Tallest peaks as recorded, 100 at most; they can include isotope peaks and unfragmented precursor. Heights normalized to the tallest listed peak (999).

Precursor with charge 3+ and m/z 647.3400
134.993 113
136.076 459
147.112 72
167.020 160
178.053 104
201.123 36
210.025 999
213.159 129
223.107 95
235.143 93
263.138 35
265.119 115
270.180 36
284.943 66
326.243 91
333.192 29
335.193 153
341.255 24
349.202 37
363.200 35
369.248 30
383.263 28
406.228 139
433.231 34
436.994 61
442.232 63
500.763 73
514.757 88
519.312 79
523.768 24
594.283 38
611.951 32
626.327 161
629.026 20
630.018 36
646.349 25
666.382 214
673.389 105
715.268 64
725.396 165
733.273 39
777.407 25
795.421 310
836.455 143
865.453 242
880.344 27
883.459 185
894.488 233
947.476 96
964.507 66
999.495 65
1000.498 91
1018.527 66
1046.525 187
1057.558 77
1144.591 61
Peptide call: LGRPSDVASYVEFLASTK
Est. probability: 99%
PTMs: none; Chemical formula: C87H138N22O28; Monoisotopic mass: 1939.0051 Da; Error: -3.6 ppm; Cleavages seen: 11 of 17; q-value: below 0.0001; Protein match: DeHydrogenases, Short chain (CELE_R119.3, O61709); Protein positions: 217-234; Organism: Caenorhabditis elegans; Precursor neutral mass: 1938.998 Da
Fragment matches: y1 = 147.112; y3 = 335.193; y4 = 406.228; y5 = 519.312; y6 = 666.382; y7 = 795.421; y8 = 894.488; y9 = 1057.558; y10 = 1144.591; b6 = 626.327; b7 = 725.396; b7++ = 363.200; b9 = 883.459; b9++ = 442.232; b10 = 1046.525; b10++ = 523.768; y7-H2O = 777.407; b9-H2O = 865.453; b9-H2O++ = 433.231; b10-H2O++ = 514.757; a10 = 1018.527; internal-YV-CO = 235.143; internal-YV = 263.138; imm(Y) = 136.076
Likely also present: QC(cam)LSEDFVQYGEQVLK (3+, m/z 648.31): y6 = 673.389; y7 = 836.455; b7 = 880.344; y8 = 964.507

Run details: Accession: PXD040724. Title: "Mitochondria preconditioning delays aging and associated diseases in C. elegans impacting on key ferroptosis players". Sample from Caenorhabditis elegans. The study asks whether mild iron depletion, through frataxin silencing or the iron chelator bipyridine, protects C. elegans against hypoxia-, age- and proteotoxicity-induced neuromuscular decline, possibly by counteracting ferroptosis. Proteomics of worm lysates was used to examine the mechanism. Sample details: material: whole worms; extract: tryptic digest of worm lysate. The protease used was trypsin. Note that the instrument was Q Exactive.